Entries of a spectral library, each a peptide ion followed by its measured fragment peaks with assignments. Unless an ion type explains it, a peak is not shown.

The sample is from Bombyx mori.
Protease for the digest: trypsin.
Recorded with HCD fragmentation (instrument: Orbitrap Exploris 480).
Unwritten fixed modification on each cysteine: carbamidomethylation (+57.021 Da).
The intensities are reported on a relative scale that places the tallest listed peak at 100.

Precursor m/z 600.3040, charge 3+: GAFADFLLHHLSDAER
1. 175.120;100 y1
2. 276.136;25 b3
3. 334.142;40 internal-FAD
4. 375.201;33 y3
5. 414.209;15 y7 2+
6. 482.736;31 y8 2+
7. 577.259;27 y5
8. 690.347;43 y6
9. 726.870;25 y12 2+
10. 762.391;30 y13 2+
11. 827.406;79 y7
12. 964.468;51 y8
13. 1077.552;21 y9
Confidence: 0.99

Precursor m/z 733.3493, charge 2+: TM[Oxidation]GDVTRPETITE
1. 185.093;20 b2-CH4SO
2. 231.102;13 y2-H2O
3. 249.114;65 y2
4. 421.143;12 b4
5. 543.751;9 b10-H2O 2+
6. 552.759;13 b10 2+
7. 689.349;9 y6
8. 713.366;8 b7-CH4SO
9. 777.365;13 b7
10. 946.489;25 y8
11. 1003.463;11 b9
12. 1040.507;7 b10-CH4SO
13. 1045.563;23 y9
14. 1086.507;10 b10-H2O
15. 1104.508;25 b10
16. 1160.596;7 y10
17. 1199.598;9 y11-H2O
18. 1217.606;100 b11
Confidence: 0.99